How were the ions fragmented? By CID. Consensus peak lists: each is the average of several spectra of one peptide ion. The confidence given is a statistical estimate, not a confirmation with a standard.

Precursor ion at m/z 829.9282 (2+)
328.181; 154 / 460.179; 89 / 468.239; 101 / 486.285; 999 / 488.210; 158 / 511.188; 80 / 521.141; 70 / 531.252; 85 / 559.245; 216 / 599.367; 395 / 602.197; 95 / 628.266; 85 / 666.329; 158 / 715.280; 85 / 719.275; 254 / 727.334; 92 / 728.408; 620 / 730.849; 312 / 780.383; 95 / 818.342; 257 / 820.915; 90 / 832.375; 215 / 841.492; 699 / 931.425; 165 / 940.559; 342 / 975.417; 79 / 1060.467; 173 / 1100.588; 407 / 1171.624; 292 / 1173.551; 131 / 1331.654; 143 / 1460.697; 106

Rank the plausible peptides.
#1 VVEC(+57.02)AC(+57.02)VIELPELK: 99%

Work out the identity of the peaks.
486.285 (y4), 841.492 (y7), 728.408 (y6), 1100.588 (y9), 599.367 (y5), 940.559 (y8), 730.849 (y12^2), 1171.624 (y10), 818.342 (b7), 719.275 (b6), 559.245 (b5), 1060.467 (b9), 931.425 (b8), 666.329 (y11^2), 488.210 (b4), 328.181 (b3), 1331.654 (y11), 1173.551 (b10), 1460.697 (y12), 780.383 (y13^2), 820.915 (prec-H2O^2), 460.179 (int. VEC(+57.02)A), 531.252 (a5), 521.141 (int. EC(+57.02)AC(+57.02))

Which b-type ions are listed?
b3, b4, b5, b6, b7, b8, b9 and b10.

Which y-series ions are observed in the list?
y4, y5, y6, y7, y8, y9, y10, y11, y12 and y13.

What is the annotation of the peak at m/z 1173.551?
What appears at m/z 1173.551 is b10, namely the first 10 residues (VVECACVIEL), charge 1+.

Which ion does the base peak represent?
At m/z 486.285: y4, corresponding to the last 4 residues (PELK), charge 1+.